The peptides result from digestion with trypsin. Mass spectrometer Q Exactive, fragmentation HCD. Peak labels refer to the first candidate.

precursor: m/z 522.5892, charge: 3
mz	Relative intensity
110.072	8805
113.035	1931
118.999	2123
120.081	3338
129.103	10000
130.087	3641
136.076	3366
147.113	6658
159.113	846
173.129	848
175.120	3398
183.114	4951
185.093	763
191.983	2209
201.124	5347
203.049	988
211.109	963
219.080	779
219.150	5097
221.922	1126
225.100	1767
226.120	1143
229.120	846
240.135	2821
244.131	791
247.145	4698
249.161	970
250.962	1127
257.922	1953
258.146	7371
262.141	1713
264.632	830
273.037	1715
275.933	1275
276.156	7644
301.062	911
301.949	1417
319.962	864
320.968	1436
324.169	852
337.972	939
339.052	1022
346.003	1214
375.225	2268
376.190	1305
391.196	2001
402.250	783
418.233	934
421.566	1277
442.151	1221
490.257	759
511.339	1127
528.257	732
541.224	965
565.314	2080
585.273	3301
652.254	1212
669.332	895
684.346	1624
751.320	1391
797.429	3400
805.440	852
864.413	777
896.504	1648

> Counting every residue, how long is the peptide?
Residues: 14.

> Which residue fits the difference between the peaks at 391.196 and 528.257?
The peaks are 137.061 apart, matching histidine (H) with residue mass 137.059.

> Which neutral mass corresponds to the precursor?
Computed: 1564.746 Da. Method: (m/z − 1.00728) × 3.

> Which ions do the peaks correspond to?
y1 +R 175.12 | y3 +SE 391.20 | y4 +H 528.26 | y4^2 264.63 | y5 +G 585.27 | y6 +V 684.35 | y7 +L 797.43 | y8 +V 896.50 | y12^2 669.33 | b2 +EV 229.12 | b2-H2O 211.11 | b6-H2O 652.25 | b7-H2O 751.32 | b8-H2O 864.41 | a2 201.12 | a3 258.15 | int SHV 324.17 | int GC[Carbamidomethyl]SH 442.15 | Imm-H 110.07

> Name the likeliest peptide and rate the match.
EVGC[Carbamidomethyl]SHVLVGHSER [99%]

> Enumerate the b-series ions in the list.
b2.

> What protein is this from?
Triosephosphate isomerase (tpiA, Q1Q4R7, Kuenenia stuttgartiensis), residues 91 to 104.

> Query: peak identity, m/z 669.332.
Identity of m/z 669.332: y12^2 - the last 12 residues (GCSHVLVGHSER), charge 2+.

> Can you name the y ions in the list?
y1, y3, y4, y5, y6, y7, y8 and y12.